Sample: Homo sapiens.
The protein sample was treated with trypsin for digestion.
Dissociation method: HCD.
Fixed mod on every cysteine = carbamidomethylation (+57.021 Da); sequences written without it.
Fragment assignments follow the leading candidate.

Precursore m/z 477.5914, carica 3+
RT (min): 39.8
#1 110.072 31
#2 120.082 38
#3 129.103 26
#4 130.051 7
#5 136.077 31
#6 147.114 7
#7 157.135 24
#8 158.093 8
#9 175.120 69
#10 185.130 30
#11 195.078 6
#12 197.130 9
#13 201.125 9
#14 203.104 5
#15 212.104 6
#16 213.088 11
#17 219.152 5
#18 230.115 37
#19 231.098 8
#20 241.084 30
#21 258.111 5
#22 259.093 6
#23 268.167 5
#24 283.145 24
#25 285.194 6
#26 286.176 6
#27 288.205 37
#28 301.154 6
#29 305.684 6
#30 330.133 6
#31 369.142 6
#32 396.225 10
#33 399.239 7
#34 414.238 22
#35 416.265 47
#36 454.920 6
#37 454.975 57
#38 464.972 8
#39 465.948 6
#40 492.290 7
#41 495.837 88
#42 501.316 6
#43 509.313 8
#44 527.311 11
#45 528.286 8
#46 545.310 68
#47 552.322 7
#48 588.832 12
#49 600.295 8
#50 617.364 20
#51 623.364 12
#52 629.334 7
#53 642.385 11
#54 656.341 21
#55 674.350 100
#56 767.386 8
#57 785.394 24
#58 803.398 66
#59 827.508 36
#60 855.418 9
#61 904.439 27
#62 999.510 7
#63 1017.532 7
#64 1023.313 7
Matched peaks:
157.135	a2
158.093	y1-NH3
175.120	y1
185.130	b2
203.104	TE-CO internal
212.104	TQ-H2O internal
213.088	TE-H2O internal
230.115	TQ internal
231.098	TE internal
241.084	EE-H2O internal
258.111	EQ internal
259.093	EE internal
268.167	b3-H2O
283.145	ATQ-H2O internal
286.176	b3
288.205	y2
301.154	ATQ internal
396.225	b4-H2O
399.239	y3-NH3
414.238	b4
416.265	y3
509.313	b5-H2O
528.286	y4-NH3
545.310	y4
656.341	y5-H2O
674.350	y5
785.394	y6-H2O
803.398	y6
904.439	y7
999.510	y8-H2O
1017.532	y8
First choice: LATQLTEEEQIR [0.99]
Mods: none
Formula: C60H103N17O23
Theoretical neutral mass: 1429.7413 Da
Precursor error: +7.7 ppm
Backbone bonds with an ion: 10 of 11
Protein: RING finger protein 11 (RNF11, Q9Y3C5)
Location: 58-69
Organism: Homo sapiens
Order not fixed by the main ion series: L1-A2